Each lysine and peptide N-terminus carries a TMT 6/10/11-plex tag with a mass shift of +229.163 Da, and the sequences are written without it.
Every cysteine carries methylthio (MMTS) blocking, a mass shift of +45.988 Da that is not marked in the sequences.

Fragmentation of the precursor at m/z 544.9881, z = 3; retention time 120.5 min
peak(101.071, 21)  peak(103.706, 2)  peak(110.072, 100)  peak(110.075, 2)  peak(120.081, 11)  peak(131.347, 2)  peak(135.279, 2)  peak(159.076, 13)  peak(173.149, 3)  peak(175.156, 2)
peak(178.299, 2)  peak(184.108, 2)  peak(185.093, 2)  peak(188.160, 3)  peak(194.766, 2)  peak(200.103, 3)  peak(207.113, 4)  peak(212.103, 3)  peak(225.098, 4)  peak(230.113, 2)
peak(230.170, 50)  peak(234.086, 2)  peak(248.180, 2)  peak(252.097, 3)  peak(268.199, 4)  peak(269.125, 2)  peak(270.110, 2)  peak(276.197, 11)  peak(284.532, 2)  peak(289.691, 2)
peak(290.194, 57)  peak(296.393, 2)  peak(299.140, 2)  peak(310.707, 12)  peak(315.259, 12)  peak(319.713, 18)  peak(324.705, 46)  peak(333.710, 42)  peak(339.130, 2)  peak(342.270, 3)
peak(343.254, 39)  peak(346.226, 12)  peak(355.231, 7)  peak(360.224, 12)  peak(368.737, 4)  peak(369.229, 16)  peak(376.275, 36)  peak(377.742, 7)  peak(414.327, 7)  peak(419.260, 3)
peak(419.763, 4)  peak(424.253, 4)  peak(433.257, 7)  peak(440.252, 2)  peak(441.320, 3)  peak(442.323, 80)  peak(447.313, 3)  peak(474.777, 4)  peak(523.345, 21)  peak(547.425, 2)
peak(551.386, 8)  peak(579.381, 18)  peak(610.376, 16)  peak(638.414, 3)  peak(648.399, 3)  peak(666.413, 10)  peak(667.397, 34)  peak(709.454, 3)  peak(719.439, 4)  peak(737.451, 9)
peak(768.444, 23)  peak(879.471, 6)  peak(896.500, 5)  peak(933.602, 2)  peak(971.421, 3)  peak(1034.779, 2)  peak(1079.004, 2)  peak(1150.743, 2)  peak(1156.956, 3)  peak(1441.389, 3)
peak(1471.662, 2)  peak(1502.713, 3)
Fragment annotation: imm(H) (110.072) | b2 (442.323) | b3²⁺ (290.194) | whole tag (230.170) | b4-H2O²⁺ (324.705) | b4²⁺ (333.710) | b1 (343.254) | y1 (376.275) | y4 (667.397) | y5 (768.444) | imm(Q) (101.071) | y2 (523.345) | b3 (579.381) | y3 (610.376) | b5²⁺ (369.229) | internal SA (159.076) | b5-H2O²⁺ (360.224) | a1 (315.259) | imm(F) (120.081) | b4 (666.413) | b5 (737.451) | a3 (551.386) | a2 (414.327) | b6²⁺ (433.257) | y6-NH3 (879.471) | y6 (896.500) | internal HS (225.098) | b5-H2O (719.439) | b6-H2O²⁺ (424.253) | b7-H2O²⁺ (474.777) | a4 (638.414) | b4-H2O (648.399) | internal QT-H2O (212.103) | a5 (709.454) | internal AQ (200.103) | internal QT (230.113)
Likeliest peptide: IVHSAQTGSFK [near certain]
PTMs: only the fixed ones; Elemental formula: C68[13C]8H123N17[15N]2O20; Precursor mass error: +1.5 ppm; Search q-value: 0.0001; Organism: Oryctolagus cuniculus; Observed mass: 1631.942 Da

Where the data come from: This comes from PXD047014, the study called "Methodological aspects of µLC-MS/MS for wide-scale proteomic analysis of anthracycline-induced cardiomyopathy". The sample was prepared from Oryctolagus cuniculus. Sample details: strain: New Zealand White; material: left ventricular myocardium; tmt channels: daunorubicin-treated and saline control, 3 animals each. Proteolysis was carried out with trypsin. Instrument: Q Exactive; fragmentation: HCD.